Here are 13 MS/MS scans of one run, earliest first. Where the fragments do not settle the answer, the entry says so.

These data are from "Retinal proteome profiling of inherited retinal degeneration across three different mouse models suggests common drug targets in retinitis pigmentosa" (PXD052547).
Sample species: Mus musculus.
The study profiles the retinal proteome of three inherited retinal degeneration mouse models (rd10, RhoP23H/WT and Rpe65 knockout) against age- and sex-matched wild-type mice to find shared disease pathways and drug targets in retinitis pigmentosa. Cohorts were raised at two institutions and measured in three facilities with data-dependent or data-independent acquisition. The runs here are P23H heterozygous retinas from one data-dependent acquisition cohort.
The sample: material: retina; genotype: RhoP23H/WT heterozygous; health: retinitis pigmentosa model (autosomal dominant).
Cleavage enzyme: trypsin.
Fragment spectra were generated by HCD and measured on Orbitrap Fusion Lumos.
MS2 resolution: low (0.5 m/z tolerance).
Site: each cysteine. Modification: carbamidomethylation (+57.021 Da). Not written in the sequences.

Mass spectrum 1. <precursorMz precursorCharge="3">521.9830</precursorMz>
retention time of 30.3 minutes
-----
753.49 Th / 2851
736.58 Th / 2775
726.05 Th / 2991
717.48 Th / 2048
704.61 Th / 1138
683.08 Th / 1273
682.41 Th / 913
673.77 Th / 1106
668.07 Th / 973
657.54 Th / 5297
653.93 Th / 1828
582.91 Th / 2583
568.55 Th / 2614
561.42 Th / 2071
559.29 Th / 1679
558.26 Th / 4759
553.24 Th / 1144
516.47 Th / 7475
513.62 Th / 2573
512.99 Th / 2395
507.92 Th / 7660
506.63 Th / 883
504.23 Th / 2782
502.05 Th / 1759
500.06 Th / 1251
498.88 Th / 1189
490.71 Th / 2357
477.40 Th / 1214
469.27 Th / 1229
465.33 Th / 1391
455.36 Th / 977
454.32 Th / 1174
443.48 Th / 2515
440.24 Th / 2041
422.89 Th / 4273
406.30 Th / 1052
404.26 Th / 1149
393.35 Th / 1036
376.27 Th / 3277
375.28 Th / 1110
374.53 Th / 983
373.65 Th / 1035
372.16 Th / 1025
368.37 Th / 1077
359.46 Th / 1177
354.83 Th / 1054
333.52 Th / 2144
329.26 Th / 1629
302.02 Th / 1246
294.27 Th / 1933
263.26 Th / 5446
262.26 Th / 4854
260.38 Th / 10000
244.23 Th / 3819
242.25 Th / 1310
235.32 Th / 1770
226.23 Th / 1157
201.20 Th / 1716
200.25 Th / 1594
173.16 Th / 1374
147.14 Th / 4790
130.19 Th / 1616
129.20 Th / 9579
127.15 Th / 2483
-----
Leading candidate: LSAKPAPAK[Carbamyl]VDAKPK
Assignment confidence: 80%
Interpreted peaks: 129.20: y1-H2O, 147.14: y1, 173.16: a2, 201.20: b2, 226.23: y2-H2O, 244.23: y2, 333.52: b7++, 443.48: y4, 454.32: b9++, 498.88: y9++, 504.23: b10++, 516.47: parent-H2O+++, 558.26: y5, 559.29: y5 M+1, 561.42: b11++, 568.55: b6, 582.91: y11++, 657.54: y6, 726.05: y14++, 736.58: b8

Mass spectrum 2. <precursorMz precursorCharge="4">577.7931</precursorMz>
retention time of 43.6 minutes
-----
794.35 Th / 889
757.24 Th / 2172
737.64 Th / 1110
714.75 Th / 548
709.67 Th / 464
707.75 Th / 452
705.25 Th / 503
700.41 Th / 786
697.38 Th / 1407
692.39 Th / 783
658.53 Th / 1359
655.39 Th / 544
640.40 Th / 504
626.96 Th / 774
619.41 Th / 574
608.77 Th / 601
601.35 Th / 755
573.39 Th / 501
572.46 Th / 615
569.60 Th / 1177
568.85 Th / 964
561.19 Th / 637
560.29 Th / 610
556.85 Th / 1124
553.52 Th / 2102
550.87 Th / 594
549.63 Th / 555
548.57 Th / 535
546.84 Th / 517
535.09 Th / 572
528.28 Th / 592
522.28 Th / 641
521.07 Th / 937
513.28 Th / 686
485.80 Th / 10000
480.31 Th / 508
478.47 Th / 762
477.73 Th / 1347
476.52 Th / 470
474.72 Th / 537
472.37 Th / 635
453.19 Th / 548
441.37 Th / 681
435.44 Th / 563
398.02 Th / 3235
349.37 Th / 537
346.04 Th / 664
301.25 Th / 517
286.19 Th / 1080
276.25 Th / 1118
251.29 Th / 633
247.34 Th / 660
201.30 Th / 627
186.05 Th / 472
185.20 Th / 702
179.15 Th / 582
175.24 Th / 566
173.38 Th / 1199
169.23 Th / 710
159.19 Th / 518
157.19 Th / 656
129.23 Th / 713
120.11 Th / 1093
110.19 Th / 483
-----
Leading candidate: no reliable match

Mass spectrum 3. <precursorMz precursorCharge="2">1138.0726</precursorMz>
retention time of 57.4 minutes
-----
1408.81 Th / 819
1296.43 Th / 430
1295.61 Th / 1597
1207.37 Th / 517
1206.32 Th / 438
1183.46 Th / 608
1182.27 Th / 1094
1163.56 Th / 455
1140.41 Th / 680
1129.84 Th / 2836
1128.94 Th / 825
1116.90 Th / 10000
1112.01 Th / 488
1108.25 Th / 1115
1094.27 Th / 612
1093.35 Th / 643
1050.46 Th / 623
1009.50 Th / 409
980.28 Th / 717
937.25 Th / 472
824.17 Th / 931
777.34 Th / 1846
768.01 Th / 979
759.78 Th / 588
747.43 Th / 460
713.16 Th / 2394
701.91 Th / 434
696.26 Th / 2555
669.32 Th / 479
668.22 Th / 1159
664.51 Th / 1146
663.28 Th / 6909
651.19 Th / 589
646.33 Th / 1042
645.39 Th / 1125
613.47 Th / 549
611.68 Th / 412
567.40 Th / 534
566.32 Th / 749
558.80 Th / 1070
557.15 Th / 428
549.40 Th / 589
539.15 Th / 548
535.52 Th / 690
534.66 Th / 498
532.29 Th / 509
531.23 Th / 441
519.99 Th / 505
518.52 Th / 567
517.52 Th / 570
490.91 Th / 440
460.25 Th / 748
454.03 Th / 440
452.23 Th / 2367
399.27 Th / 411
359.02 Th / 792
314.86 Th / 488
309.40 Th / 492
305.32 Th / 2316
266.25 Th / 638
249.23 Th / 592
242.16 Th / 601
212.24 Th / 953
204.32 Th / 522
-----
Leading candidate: VDSQEHK[Carbamyl]IILYENPNFTGK
Assignment confidence: 90%
Modified residues: carbamylation on K7
Molecular formula: C101H155N27O33
Error: +1.1 ppm
Interpreted peaks: 305.32: y3, 452.23: y4, 531.23: a5, 566.32: y5, 645.39: y6-H2O, 663.28: y6, 668.22: a6, 696.26: b6, 777.34: y7, 980.28: b8, 1093.35: b9, 1128.94: parent-H2O++, 1129.84: parent-NH3++, 1182.27: y10, 1183.46: y10 M+1, 1295.61: y11, 1296.43: y11 M+1, 1408.81: y12

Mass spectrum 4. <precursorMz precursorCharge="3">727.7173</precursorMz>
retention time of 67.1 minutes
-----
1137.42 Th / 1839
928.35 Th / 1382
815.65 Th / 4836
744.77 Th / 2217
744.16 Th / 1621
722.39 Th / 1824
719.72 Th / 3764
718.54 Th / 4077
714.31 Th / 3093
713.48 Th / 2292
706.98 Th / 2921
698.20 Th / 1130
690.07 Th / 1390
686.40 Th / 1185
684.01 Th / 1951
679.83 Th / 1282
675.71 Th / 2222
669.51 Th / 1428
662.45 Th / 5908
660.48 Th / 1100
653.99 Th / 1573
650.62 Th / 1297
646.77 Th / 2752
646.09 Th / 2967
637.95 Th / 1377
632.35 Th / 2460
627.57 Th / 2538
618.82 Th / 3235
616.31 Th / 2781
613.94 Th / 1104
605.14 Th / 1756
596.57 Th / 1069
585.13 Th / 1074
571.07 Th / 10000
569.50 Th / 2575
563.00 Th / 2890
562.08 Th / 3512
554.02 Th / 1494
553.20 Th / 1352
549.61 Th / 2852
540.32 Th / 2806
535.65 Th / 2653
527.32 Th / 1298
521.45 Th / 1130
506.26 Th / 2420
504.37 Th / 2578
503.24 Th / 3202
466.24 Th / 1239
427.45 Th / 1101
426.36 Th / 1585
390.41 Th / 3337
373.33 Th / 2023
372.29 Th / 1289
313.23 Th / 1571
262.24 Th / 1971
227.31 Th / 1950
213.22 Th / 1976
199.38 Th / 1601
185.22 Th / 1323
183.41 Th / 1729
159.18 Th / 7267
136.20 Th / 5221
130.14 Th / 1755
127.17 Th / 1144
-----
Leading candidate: YRGEYK[Carbamyl]DNALLAQLIQDK
Assignment confidence: 85%
Modified residues: carbamylation on K6
Molecular formula: C96H153N27O31
Error: +3.4 ppm
Interpreted peaks: 130.14: y1-NH3, 136.20: immonium Y, 262.24: y2, 372.29: y3-H2O, 390.41: y3, 503.24: y4, 506.26: b4, 521.45: y9++, 571.07: b9++, 613.94: y11++, 616.31: y5, 627.57: b10++, 669.51: b5, 684.01: b11++, 815.65: y7

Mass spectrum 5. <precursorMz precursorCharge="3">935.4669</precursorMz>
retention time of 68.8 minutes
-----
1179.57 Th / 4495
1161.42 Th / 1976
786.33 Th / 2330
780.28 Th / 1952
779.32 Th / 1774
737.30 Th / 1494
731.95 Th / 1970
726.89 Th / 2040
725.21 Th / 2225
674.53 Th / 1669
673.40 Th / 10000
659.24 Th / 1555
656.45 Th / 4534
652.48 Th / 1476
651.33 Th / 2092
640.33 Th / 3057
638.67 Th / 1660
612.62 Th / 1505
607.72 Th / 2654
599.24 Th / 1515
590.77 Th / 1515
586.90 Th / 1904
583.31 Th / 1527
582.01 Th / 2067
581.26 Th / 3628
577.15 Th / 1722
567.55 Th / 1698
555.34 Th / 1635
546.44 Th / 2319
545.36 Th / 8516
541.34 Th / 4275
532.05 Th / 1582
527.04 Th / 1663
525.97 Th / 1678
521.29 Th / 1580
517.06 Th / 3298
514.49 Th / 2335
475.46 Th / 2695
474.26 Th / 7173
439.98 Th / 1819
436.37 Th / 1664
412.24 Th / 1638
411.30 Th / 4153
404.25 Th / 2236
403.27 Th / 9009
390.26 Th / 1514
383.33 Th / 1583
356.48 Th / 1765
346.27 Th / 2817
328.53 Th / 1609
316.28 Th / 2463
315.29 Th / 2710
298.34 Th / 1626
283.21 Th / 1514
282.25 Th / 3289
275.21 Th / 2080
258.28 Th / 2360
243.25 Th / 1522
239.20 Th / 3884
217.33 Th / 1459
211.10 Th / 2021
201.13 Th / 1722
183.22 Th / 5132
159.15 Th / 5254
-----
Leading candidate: THPEWQVATEPIAEWQNIQAAGAQK as its M+1 isotope
Assignment confidence: 85%
Modified residues: none
Molecular formula: C125H187N35O39
Interpreted peaks: 159.15: immonium W, 211.10: a2, 239.20: b2, 275.21: y2, 346.27: y3, 390.26: b6++, 403.27: y4, 404.25: y4 M+1, 439.98: b7++, 474.26: y5, 525.97: b9++, 545.36: y6, 546.44: y6 M+1, 651.33: b5, 673.40: y7, 674.53: y7 M+1, 779.32: b6, 1179.57: b10

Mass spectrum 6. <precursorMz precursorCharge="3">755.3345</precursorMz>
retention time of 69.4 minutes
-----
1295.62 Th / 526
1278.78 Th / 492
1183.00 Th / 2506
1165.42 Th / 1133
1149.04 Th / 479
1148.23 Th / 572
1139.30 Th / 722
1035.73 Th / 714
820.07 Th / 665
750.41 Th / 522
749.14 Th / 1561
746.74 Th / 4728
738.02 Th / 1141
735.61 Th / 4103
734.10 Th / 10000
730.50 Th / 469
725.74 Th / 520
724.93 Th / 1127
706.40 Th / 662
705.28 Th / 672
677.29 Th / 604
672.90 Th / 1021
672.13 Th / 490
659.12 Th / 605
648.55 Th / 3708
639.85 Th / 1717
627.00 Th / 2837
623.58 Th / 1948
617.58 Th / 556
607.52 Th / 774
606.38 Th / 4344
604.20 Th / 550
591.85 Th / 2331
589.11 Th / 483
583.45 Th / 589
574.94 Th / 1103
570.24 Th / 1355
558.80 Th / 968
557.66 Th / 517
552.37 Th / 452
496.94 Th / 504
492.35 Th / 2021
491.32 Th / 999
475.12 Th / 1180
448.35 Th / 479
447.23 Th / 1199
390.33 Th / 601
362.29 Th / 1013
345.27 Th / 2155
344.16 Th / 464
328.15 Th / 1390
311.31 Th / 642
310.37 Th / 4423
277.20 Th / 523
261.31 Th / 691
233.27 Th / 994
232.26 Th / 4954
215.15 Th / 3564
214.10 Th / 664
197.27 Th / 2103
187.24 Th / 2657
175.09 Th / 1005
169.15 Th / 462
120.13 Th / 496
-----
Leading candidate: N[Deamidated]PDFHGYDSDPVVDVWNMR
Assignment confidence: 85%
Other candidates: NPDFHGYDSDPVVDVWNMR as its M+1 isotope, probability 10%
Either deamidation, or the instrument picked a heavier isotope.
Modified residues: deamidation on N1
Molecular formula: C100H138N26O33S
Error: +7.8 ppm
Interpreted peaks for the first candidate: 120.13: immonium F, 175.09: y1, 328.15: b3, 447.23: a4, 475.12: b4, 606.38: y4, 607.52: y4 M+1, 623.58: b11++, 705.28: y5

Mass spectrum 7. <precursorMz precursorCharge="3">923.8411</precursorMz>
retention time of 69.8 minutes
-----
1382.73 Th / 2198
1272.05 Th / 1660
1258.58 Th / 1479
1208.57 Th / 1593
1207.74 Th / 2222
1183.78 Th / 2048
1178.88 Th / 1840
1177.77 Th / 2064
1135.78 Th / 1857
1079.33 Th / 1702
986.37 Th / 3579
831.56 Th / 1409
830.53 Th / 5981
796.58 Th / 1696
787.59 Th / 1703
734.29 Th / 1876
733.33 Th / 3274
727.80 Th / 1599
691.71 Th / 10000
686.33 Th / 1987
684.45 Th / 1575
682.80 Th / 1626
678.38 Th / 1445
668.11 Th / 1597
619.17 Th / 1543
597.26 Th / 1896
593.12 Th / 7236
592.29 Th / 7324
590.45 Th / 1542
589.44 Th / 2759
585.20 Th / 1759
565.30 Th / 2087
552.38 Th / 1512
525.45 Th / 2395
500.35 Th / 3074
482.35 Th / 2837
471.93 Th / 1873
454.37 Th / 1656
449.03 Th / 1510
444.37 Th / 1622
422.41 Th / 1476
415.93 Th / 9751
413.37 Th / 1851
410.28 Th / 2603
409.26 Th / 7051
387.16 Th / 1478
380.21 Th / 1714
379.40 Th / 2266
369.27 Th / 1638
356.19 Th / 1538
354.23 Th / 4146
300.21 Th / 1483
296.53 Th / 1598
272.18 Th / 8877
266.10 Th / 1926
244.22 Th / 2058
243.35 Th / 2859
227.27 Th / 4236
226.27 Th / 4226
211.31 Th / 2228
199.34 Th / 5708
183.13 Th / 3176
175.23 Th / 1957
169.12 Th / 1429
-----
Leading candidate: LLEGSLGEPAPLPLPTPQQ[Deamidated]PPAGVPHR
Assignment confidence: 35%
Other candidates: LLEGSLGEPAPLPLPTPQ[Deamidated]QPPAGVPHR, probability 30%; LLEGSLGEPAPLPLPTPQQPPAGVPHR as its M+1 isotope, probability 5%
Interpreted peaks for the first candidate: 175.23: y1, 199.34: a2, 227.27: b2, 356.19: b3, 409.26: y3, 410.28: y3 M+1, 413.37: b4, 415.93: y8++, 482.35: b5-H2O, 500.35: b5, 565.30: y5, 691.71: y13++, 733.33: y7, 734.29: y7 M+1, 830.53: y8, 831.56: y8 M+1, 986.37: y19++, 1079.33: y21++, 1135.78: y22++, 1177.77: b12, 1178.88: b12 M+1, 1207.74: y24++, 1272.05: y25++, 1382.73: y13

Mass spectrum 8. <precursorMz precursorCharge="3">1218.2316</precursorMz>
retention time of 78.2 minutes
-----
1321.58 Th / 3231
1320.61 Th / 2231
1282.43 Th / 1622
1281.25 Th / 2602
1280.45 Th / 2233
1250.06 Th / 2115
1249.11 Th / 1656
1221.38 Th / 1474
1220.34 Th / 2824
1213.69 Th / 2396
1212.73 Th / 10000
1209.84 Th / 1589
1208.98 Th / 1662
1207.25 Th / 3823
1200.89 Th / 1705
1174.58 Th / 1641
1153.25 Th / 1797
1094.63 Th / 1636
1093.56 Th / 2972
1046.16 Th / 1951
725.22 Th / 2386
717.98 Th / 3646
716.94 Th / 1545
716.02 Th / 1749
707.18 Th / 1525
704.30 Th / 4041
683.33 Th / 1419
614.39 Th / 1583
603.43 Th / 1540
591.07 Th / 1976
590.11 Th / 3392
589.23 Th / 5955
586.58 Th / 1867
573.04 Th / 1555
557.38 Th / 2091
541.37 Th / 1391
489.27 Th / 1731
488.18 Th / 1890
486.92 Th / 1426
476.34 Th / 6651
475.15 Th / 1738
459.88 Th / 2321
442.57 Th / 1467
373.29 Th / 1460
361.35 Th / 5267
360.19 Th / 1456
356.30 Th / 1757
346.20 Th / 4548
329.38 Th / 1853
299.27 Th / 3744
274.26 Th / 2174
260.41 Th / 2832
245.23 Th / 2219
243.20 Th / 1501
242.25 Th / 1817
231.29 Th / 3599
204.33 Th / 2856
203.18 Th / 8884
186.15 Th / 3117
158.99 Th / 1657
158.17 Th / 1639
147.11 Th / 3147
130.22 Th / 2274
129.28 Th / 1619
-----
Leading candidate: MVDEDQDEEEEKDSILGQLQNLQNM[Oxidation]DLDTIK as its M+1 isotope
Assignment confidence: 80%
Interpreted peaks: 147.11: y1, 203.18: a2, 231.29: b2, 242.25: y2-H2O, 260.41: y2, 346.20: b3, 361.35: y3, 475.15: b4, 476.34: y4, 589.23: y5, 704.30: y6, 1046.16: b18++, 1093.56: y9, 1094.63: y9 M+1, 1174.58: y30+++, 1220.34: b10, 1221.38: b10 M+1, 1280.45: b22++, 1281.25: y22++, 1320.61: y11

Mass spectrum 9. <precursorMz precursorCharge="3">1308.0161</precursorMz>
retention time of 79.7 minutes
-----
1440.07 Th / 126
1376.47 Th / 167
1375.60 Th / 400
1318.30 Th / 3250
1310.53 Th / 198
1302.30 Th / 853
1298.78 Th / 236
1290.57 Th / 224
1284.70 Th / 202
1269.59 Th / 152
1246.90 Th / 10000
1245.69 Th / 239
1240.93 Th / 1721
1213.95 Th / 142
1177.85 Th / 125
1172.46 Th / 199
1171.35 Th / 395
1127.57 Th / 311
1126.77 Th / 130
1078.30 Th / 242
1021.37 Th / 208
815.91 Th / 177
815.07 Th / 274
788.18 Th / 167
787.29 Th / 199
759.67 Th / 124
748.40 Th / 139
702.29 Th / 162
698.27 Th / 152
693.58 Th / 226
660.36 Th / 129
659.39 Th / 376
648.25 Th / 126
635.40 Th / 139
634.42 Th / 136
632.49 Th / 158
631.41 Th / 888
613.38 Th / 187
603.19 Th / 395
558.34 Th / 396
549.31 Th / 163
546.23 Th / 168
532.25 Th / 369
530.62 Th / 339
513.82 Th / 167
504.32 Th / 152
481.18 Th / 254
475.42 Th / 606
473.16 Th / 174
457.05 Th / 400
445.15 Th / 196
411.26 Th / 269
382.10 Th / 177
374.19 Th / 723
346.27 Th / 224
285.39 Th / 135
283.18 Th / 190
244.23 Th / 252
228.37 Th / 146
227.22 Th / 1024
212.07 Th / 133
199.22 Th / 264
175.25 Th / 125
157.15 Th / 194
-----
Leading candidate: ALPEFTGVQTQDPNAVVIGLAPEHFHYQ[Deamidated]LLNQAFR
Assignment confidence: 70%
Interpreted peaks: 411.26: b4, 558.34: b5, 631.41: a6, 659.39: b6, 660.36: b6 M+1, 1078.30: y18++, 1127.57: y19++, 1240.93: y33-H2O+++, 1246.90: y33+++, 1284.70: y34+++, 1290.57: y10, 1302.30: parent-H2O+++, 1318.30: y23++, 1375.60: y24++

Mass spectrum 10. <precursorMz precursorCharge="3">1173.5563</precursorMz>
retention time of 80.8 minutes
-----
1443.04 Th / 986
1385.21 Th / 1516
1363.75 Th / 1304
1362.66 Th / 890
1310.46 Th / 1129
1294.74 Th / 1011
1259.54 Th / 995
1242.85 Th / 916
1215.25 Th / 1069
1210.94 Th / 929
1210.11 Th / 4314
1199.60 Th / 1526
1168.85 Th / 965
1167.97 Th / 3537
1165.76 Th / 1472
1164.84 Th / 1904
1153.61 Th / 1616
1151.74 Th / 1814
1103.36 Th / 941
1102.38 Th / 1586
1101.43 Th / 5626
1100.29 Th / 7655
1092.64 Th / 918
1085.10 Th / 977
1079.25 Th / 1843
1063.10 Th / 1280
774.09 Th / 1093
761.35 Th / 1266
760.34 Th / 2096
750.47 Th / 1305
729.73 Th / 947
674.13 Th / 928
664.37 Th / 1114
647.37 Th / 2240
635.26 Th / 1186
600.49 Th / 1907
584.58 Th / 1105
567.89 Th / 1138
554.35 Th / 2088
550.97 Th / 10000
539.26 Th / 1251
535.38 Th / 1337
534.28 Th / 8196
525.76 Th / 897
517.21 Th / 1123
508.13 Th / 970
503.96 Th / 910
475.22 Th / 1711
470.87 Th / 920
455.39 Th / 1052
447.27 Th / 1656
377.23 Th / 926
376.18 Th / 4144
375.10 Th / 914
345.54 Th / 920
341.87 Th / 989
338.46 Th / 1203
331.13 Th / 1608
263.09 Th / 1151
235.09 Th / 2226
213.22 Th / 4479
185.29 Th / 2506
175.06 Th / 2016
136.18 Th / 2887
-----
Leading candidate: LVYVCDPVMGDKWN[Deamidated]GEGSM[Oxidation]YVPQDLLPVYR as its M+1 isotope
Assignment confidence: 80%
Other candidates: LVYVCDPVMGDKWNGEGSM[Oxidation]YVPQDLLPVYR as its M+2 isotope, probability 5%
Either deamidation, or the instrument picked a heavier isotope.
Interpreted peaks for the first candidate: 175.06: y1, 213.22: b2, 376.18: b3, 377.23: b3 M+1, 447.27: a4, 475.22: b4, 517.21: y4-NH3, 534.28: y4, 535.38: y4 M+1, 550.97: y9++, 567.89: b10++, 600.49: y10++, 635.26: b5, 647.37: y5, 760.34: y6, 761.35: y6 M+1, 1199.60: y10, 1362.66: y11

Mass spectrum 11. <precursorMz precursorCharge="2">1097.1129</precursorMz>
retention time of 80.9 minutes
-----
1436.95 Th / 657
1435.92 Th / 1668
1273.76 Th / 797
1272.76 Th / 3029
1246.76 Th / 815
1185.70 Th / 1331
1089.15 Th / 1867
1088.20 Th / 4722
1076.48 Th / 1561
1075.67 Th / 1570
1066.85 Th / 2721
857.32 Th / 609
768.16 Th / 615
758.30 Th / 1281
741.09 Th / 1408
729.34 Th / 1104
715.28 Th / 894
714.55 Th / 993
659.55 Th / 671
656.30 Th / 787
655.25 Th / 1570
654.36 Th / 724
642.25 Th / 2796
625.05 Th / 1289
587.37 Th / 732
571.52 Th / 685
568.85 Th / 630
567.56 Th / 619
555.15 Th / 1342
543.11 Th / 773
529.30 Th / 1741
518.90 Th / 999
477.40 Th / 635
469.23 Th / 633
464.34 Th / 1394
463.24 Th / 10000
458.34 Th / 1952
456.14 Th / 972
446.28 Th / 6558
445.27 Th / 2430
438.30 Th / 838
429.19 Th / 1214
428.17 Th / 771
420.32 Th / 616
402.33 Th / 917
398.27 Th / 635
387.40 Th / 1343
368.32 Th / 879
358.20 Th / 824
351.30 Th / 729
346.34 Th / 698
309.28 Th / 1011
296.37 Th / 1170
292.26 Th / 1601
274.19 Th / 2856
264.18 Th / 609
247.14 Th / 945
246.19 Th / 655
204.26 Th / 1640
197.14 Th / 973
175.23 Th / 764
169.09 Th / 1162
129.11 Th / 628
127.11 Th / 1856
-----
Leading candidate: QYK[Carbamyl]PVVYSNTIQSLAAIVR
Assignment confidence: 90%
Modified residues: carbamylation on K3
Molecular formula: C99H161N27O29
Error: +7.2 ppm
Interpreted peaks: 175.23: y1, 264.18: a2, 274.19: y2, 292.26: b2, 387.40: y3, 445.27: b3-H2O, 446.28: b3-NH3, 458.34: y4, 463.24: b3, 464.34: b3 M+1, 529.30: y5, 642.25: b5-NH3, 659.55: b5, 729.34: y7, 758.30: b6, 768.16: y14++, 1088.20: parent-H2O++, 1185.70: y11, 1272.76: y12, 1273.76: y12 M+1, 1435.92: y13, 1436.95: y13 M+1

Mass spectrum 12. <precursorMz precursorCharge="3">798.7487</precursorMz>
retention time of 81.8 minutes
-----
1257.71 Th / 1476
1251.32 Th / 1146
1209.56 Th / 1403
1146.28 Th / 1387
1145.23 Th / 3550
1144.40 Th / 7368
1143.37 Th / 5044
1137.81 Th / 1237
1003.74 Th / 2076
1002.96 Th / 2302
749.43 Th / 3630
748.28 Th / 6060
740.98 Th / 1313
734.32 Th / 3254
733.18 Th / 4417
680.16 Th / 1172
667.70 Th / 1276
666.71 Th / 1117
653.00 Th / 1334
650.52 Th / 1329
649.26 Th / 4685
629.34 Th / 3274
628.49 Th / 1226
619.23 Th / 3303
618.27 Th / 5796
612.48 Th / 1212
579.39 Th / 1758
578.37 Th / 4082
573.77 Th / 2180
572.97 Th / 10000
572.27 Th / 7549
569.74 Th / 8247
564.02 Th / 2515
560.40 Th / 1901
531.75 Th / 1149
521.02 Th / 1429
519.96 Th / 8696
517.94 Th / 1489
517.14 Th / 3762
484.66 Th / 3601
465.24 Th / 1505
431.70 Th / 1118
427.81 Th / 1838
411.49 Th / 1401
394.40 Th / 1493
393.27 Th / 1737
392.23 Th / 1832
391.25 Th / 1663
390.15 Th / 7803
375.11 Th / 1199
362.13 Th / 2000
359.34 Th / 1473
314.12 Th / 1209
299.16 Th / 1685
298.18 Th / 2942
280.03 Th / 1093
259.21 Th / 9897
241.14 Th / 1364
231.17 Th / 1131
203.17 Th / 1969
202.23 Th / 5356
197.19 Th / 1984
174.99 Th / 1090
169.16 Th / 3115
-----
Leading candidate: NSGMPPGAAAIAVLPVTLDTPMNR as its M+1 isotope
Assignment confidence: 55%
Other candidates: NSGMPPGAAAIAVLPVTLDTPMN[Deamidated]R, probability 10%
Either deamidation, or the instrument picked a heavier isotope.
Interpreted peaks for the first candidate: 174.99: y1, 202.23: b2, 231.17: a3, 241.14: b3-H2O, 259.21: b3 or y4++, 362.13: a4, 390.15: b4, 391.25: b4 M+1, 517.14: y4, 517.94: y4 M+1, 519.96: b12++, 560.40: b13-H2O++, 569.74: b13++, 572.27: y10++, 618.27: y5, 733.18: y6, 1002.96: y20++, 1143.37: y10

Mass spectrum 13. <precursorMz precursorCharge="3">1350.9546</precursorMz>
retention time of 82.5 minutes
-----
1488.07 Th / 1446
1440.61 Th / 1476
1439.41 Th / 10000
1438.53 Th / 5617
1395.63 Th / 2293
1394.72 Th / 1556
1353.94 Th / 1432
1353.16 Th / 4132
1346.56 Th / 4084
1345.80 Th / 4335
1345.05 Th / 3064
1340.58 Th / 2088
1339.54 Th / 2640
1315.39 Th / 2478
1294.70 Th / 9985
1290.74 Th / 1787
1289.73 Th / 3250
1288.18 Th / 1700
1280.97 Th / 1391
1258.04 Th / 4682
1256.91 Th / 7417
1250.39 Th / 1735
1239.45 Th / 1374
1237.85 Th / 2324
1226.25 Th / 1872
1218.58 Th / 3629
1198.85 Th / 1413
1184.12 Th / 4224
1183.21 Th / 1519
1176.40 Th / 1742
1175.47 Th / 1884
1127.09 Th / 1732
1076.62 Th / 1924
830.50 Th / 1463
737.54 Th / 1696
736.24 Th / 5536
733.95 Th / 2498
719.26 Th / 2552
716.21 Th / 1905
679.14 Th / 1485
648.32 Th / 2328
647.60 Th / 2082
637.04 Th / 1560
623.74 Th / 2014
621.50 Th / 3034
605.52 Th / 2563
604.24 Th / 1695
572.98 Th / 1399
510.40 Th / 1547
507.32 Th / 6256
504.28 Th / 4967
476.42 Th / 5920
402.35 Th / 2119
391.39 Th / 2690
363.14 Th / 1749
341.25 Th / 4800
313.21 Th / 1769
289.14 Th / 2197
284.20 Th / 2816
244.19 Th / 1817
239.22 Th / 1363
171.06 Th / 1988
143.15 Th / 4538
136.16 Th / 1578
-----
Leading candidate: GILGYTEDQVVSCDFNSN[Deamidated]SHSSTFDAGAGIALNDNFVK
Assignment confidence: 55%
Other candidates: GILGYTEDQVVSCDFN[Deamidated]SNSHSSTFDAGAGIALNDNFVK, probability 10%; GILGYTEDQVVSCDFNSNSHSSTFDAGAGIALNDNFVK as its M+1 isotope, probability 5%
Interpreted peaks for the first candidate: 136.16: immonium Y, 143.15: a2, 171.06: b2, 284.20: b3, 313.21: a4, 341.25: b4, 504.28: b5, 507.32: y4, 719.26: y6-NH3, 736.24: y6, 1076.62: b10, 1127.09: y22++, 1183.21: y33+++, 1184.12: y23++, 1218.58: y12, 1237.85: y34+++, 1250.39: b23++, 1289.73: y13, 1290.74: y13 M+1, 1315.39: y25++ or b24-H2O++, 1345.05: parent-H2O+++, 1438.53: y27++, 1488.07: y28++